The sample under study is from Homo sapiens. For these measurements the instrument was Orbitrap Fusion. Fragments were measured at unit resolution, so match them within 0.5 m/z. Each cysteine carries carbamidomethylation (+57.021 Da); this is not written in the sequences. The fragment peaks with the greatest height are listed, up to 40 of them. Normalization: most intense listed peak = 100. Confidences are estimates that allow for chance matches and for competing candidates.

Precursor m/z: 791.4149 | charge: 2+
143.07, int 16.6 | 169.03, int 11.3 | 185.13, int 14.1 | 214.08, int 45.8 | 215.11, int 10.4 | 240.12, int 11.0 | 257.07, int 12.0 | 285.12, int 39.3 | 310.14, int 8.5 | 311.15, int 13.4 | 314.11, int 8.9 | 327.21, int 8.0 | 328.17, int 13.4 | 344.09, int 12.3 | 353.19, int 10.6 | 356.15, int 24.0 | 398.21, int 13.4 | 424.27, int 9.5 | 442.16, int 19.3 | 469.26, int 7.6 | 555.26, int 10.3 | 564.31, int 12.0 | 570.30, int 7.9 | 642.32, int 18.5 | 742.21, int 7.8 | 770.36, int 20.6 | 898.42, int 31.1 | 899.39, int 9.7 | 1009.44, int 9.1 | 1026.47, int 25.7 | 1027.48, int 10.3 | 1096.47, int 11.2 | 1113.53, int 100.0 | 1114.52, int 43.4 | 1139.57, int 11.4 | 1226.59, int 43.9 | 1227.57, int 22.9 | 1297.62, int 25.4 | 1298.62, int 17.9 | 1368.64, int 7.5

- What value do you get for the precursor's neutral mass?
  With 1.00728 as the proton mass, (m/z − 1.00728) × 2 = 1580.815 Da.

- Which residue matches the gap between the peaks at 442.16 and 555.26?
  Gap of 113.10 observed, consistent with residue mass 113.08 for leucine or isoleucine (L/I).

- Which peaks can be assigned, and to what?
  185.13 = y(1); 314.11 = y(2); 442.16 = y(3); 555.26 = y(4); 642.32 = y(5); 770.36 = y(6); 898.42 = y(7); 1026.47 = y(8); 1113.53 = y(9); 1226.59 = y(10); 1297.62 = y(11); 1368.64 = y(12); 143.07 = b(2); 214.08 = b(3); 285.12 = b(4); 356.15 = b(5); 469.26 = b(6); 1027.48 = b(11); 424.27 = y(3)-H2O; 1096.47 = y(9)-NH3; 257.07 = a(4); 328.17 = a(5); 1009.44 = b(11)-H2O or y(8)-NH3; 899.39 = y(7) isotope; 1114.52 = y(9) isotope; 1227.57 = y(10) isotope; 1298.62 = y(11) isotope

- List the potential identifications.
  AAAAALSQQQSLQER(+10.01) - near certain

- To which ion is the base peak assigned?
  m/z 1113.53, ion y(9), the last 9 residues (SQQQSLQER), charge 1+.

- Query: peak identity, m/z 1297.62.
  The peak at m/z 1297.62 belongs to y(11), i.e. the last 11 residues (ALSQQQSLQER), charge 1+.

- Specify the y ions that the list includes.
  y1, y2, y3, y4, y5, y6, y7, y8, y9, y10, y11 and y12.